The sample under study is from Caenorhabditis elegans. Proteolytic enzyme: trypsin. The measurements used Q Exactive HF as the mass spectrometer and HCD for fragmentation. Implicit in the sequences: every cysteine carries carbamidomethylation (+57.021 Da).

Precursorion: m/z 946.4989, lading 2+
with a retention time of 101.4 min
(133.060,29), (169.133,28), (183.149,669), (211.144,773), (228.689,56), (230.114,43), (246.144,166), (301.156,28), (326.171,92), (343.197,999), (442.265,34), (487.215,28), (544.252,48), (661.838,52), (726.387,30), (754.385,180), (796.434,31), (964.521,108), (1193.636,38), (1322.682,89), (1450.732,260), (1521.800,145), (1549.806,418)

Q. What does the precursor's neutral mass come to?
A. Applying (m/z − 1.00728) × 2 yields 1890.983 Da.

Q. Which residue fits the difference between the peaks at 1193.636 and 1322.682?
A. The spacing comes out at 129.046. That corresponds to glutamate (E), residue mass 129.043.

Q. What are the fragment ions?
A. 133.060 -> y1, 246.144 -> y2, 343.197 -> y3, 442.265 -> y4, 544.252 -> b5, 754.385 -> b7, 964.521 -> b9, 1193.636 -> b11, 1322.682 -> b12, 661.838 -> b12++, 1450.732 -> b13, 1549.806 -> b14, 326.171 -> y3-NH3, 726.387 -> a7, 1521.800 -> a14, 183.149 -> int(PL-CO), 211.144 -> int(PL), 230.114 -> int(TQ), 487.215 -> int(TQEQ)

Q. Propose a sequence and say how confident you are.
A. VSYGHPLPITQEQVPLN (confidence 0.99)